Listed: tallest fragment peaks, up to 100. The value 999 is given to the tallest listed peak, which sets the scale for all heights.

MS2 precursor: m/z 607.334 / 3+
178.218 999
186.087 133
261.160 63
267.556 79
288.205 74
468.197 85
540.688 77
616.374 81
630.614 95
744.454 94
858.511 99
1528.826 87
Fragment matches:
| m/z | ion |
|---|---|
| 288.205 | y2 |
| 616.374 | y5 |
| 858.511 | y6 |
| 186.087 | b2 |
Best candidate: ANSMGLFLQK[GG]TNIIR
Match probability: 90%
Mods: a diglycine remnant of ubiquitin on K10 | Chemical formula: C79H134N24O23S | Explained intensity: 20% | Backbone bonds with an ion: 4 of 14 | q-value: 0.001 | Protein match: Squalene synthase (FDFT1, P37268) | Protein positions: 204-218

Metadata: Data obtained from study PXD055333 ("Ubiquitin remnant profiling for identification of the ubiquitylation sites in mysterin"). The analysed material came from Homo sapiens. Experimental condition: strain: HEK293T; material: cells; genotype: mysterin RING finger mutant (H4014N) overexpression; extract: K-ε-GG ubiquitin remnant peptide enrichment. Proteins were cut into peptides with trypsin. The mass spectrometer used was Orbitrap Fusion Lumos, with HCD as the fragmentation method.